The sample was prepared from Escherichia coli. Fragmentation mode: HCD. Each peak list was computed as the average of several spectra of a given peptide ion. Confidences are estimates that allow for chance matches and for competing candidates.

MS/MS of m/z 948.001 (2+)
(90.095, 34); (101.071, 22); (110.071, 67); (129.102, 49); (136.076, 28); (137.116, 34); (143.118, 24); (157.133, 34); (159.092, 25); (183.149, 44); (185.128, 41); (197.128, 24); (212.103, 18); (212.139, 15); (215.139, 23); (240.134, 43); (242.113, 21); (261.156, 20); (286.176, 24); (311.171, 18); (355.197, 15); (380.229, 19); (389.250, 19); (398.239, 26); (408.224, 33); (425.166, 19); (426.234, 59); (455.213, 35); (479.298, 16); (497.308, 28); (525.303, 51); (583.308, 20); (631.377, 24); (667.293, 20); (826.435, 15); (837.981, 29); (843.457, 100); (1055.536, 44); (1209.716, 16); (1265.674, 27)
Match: ALMS[Carbamidomethyl]AVPIPDPDLEKNK - 90%
Modified residues: carbamidomethylation on S4
Calculated monoisotopic mass: 1893.9870 Da
Matched intensity: 38%
Protein: Oligopeptide transport ATP-binding protein OppF (oppF, P77737)
Residues: 263-279
Species: Escherichia coli
Order taken from the database: A1-L2, M3-V6, P7-I8, P9-D10, P11-D12, L13-E14, N16-K17
Fragment matches: 129.102 is y1-H2O, 157.133 is a2, 185.128 is b2, 261.156 is y2, 389.250 is y3, 425.166 is int PDPD, 455.213 is int PDLE, 583.308 is int PDLEK, 631.377 is y5, 667.293 is int PDPDLE, 826.435 is y7-NH3, 843.457 is y7, 1055.536 is y9, 1265.674 is y11